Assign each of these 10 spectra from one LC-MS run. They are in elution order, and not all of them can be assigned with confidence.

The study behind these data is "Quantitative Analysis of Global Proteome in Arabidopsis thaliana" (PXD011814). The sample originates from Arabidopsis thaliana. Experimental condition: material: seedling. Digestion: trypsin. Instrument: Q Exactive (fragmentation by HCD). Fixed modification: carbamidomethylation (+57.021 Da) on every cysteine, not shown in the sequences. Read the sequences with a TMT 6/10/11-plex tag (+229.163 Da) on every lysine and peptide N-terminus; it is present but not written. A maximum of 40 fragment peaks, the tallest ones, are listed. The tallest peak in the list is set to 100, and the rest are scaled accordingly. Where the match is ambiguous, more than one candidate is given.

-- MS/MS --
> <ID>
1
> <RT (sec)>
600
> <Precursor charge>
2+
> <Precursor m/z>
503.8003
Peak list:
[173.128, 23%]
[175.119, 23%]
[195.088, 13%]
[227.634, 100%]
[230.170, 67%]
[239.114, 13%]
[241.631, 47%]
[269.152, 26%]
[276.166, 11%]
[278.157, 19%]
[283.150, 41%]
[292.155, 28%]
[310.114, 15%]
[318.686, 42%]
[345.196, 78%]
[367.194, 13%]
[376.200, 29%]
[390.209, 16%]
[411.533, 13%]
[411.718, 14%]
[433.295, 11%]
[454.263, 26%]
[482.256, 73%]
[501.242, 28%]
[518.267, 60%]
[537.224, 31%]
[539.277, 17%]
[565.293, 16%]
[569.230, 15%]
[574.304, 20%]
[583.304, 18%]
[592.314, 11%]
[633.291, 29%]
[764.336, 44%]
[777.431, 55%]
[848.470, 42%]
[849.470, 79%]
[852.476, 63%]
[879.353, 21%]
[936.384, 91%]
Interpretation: unknown
Measured neutral mass: 1005.586 Da

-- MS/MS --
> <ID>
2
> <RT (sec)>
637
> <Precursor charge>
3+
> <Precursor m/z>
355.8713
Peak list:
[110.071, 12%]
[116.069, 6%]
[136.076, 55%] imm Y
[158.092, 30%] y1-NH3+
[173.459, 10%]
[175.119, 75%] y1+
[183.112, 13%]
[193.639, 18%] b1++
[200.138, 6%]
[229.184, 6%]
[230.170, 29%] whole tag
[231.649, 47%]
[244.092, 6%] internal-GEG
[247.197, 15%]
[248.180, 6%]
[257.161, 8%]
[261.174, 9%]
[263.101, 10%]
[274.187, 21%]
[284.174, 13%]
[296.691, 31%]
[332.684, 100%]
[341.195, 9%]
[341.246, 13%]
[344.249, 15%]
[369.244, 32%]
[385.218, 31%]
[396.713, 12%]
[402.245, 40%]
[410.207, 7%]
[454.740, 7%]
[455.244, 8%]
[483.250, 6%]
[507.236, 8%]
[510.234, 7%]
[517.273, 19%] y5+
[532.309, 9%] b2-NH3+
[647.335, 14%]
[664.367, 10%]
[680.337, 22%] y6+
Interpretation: RYVGEGR, 0.20; else M[Oxidation]VTSQVR, 0.10; else something unlisted, 0.70
Different peptides fit this precursor.
Measured neutral mass: 1064.592 Da

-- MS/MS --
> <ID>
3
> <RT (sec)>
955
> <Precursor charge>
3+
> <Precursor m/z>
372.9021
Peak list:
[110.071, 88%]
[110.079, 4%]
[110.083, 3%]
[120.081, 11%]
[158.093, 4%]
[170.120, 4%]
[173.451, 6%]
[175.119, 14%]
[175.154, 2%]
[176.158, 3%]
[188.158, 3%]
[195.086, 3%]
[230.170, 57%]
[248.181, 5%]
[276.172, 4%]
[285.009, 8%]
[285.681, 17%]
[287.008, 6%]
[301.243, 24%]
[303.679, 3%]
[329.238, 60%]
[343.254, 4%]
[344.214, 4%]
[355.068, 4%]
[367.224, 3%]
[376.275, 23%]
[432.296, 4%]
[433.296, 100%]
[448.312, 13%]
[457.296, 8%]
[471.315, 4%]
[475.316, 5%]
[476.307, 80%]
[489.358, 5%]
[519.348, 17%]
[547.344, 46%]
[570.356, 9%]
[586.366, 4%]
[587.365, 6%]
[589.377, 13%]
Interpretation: not identified
Measured neutral mass: 1115.684 Da

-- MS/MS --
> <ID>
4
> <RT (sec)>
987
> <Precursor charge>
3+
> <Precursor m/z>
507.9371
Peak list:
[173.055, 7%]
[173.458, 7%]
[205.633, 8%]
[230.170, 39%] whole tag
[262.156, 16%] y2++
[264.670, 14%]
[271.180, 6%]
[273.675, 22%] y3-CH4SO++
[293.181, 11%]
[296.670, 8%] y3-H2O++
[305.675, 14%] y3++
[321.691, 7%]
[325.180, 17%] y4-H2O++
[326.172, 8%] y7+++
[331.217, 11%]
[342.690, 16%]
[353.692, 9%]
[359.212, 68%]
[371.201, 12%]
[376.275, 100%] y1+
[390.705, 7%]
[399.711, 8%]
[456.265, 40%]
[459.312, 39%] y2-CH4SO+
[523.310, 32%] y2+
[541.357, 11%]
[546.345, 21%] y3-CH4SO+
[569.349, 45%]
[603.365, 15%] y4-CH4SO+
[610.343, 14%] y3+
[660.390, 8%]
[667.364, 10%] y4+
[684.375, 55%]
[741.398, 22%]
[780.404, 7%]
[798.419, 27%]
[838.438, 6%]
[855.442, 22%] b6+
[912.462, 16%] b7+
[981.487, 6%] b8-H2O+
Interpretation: QTSPPDGSM[Oxidation]K, 0.35; else something unlisted, 0.65
Measured neutral mass: 1520.789 Da

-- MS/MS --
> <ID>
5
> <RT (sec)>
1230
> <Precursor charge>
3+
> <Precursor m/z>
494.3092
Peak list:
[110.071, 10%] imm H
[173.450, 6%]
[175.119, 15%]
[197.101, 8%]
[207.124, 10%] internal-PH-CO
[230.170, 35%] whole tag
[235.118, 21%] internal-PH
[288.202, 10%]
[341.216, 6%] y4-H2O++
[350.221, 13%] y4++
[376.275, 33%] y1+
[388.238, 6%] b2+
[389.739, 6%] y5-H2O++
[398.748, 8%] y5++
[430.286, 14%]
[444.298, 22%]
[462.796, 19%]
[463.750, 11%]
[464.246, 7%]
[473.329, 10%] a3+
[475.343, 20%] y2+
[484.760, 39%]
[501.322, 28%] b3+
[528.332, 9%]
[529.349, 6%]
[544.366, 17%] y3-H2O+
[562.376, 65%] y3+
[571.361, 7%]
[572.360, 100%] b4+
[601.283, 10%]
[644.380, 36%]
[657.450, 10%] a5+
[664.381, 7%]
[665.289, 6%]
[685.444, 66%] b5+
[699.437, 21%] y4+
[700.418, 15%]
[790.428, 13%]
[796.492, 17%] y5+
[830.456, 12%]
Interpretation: GTLALPHSVK, 0.90
Calculated monoisotopic mass: 1479.9179 Da; Measured neutral mass: 1479.906 Da

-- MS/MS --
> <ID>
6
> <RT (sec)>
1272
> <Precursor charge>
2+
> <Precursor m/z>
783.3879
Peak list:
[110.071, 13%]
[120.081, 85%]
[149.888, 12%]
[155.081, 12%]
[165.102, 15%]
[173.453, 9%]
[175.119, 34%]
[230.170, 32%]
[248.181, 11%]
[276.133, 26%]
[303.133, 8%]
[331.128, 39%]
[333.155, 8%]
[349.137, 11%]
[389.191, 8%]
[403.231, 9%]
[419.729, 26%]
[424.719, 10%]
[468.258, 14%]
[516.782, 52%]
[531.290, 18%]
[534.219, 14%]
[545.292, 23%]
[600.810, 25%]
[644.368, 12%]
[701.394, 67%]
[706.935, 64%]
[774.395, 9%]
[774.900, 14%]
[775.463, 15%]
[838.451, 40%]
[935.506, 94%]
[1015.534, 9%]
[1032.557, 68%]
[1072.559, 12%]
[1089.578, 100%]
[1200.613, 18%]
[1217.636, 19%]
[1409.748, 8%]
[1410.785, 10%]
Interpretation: none found
Measured neutral mass: 1564.761 Da

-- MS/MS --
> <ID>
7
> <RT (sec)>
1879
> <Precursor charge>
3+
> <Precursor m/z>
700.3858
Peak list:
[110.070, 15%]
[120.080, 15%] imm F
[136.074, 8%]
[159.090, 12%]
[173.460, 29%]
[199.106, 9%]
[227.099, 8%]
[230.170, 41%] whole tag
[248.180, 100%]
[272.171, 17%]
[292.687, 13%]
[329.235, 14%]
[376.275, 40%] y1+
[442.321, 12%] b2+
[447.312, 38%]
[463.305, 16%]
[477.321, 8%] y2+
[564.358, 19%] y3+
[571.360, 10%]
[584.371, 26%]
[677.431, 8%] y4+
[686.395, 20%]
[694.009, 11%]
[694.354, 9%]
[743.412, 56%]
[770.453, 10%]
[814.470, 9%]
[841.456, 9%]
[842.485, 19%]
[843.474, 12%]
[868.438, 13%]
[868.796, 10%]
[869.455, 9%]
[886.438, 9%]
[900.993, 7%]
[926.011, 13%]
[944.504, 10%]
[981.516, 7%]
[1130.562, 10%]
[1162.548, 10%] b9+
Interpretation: LVCTDGTEGLFISTK, 0.85; else something unlisted, 0.15
Calculated monoisotopic mass: 2098.1386 Da; Measured neutral mass: 2098.136 Da

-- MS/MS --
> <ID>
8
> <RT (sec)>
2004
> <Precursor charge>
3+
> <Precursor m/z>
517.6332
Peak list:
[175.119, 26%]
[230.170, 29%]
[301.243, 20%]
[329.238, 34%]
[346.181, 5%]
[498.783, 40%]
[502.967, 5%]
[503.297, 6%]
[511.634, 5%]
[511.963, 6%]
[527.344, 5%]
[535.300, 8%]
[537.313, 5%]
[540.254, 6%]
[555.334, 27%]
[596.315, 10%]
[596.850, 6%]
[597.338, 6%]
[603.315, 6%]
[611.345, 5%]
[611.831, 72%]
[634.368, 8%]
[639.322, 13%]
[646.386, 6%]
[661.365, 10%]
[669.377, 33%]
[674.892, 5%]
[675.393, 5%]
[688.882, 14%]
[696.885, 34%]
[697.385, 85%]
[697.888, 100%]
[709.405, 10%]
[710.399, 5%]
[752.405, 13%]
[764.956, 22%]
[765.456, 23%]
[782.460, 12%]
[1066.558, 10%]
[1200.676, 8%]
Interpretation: none found
Measured neutral mass: 1549.878 Da

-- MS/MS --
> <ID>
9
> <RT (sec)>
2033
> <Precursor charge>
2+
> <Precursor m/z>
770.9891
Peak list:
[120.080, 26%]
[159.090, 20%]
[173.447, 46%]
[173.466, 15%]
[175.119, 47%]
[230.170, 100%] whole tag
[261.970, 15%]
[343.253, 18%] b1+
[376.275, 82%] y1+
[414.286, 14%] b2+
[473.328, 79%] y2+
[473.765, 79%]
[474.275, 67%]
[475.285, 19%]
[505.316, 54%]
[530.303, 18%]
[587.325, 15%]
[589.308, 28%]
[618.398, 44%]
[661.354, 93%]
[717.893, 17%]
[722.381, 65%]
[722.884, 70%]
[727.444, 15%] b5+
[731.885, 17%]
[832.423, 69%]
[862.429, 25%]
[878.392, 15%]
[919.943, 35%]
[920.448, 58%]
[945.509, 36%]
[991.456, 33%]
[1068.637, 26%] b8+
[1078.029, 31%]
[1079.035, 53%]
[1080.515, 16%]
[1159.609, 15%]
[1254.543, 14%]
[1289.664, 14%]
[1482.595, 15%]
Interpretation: LAELALIDPK, 0.30; else LAELALLDPK, 0.30; else something unlisted, 0.40
Leucine and isoleucine cannot be told apart here.
Measured neutral mass: 1539.964 Da

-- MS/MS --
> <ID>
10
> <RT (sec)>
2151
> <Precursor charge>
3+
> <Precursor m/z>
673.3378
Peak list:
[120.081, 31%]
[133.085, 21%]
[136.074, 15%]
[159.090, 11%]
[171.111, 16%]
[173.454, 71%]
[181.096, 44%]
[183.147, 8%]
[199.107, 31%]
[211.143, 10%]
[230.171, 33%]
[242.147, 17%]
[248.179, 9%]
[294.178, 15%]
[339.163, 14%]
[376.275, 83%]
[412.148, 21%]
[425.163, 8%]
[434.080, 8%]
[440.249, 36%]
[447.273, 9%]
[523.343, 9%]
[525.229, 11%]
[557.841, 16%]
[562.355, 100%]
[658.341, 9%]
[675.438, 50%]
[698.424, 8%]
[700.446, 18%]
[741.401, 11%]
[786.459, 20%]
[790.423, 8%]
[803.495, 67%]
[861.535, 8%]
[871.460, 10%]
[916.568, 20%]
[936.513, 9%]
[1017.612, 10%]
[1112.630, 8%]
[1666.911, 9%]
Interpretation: unidentified
Measured neutral mass: 2016.992 Da